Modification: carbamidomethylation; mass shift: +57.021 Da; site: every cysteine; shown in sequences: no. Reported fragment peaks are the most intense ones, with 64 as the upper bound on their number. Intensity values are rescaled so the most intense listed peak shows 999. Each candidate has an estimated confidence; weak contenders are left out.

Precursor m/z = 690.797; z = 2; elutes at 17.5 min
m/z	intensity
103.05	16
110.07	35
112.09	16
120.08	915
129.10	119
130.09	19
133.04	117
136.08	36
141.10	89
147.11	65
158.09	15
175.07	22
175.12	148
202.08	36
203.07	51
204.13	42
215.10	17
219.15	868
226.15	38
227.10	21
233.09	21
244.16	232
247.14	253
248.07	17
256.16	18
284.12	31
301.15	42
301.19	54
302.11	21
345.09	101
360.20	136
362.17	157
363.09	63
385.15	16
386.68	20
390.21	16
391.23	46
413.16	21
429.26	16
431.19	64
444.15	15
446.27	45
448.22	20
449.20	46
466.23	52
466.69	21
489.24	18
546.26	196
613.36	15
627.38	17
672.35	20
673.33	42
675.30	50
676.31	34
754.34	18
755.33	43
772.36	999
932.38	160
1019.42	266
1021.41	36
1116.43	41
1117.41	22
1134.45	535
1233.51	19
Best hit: FVDSCPEGEGQR [very high]
Chemical formula: C56H85N17O22S; Share of listed intensity explained: 81%; Cleavages seen: 10 of 11; Precursor neutral mass: 1379.579 Da
Peak annotations:
  112.09 imm(R-NH3)
  120.08 imm(F)
  133.04 imm(C(cam))
  158.09 y_1-NH3
  175.07 DS-CO internal
  175.12 y_1
  203.07 DS internal
  215.10 VD internal
  219.15 a_2
  227.10 PE internal
  247.14 b_2
  248.07 SC internal
  284.12 PEG internal
  345.09 DSC-H2O internal
  360.20 y_3
  362.17 b_3
  363.09 DSC internal
  386.68 y_7++
  431.19 b_4-H2O
  444.15 CPEG internal
  449.20 b_4
  466.69 y_8++
  489.24 y_4
  546.26 y_5
  675.30 y_6
  754.34 y_7-H2O
  755.33 y_7-NH3
  772.36 y_7
  932.38 y_8
  1019.42 y_9
  1116.43 y_10-H2O
  1117.41 y_10-NH3
  1134.45 y_10
  1233.51 y_11

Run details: The analysed material came from Homo sapiens. Sample details: run type: fraction series; strain: MHCC97H; material: cells; health: hepatocellular carcinoma; method: Q Exactive, data-dependent LC-MS/MS. Spectra were acquired by HCD fragmentation.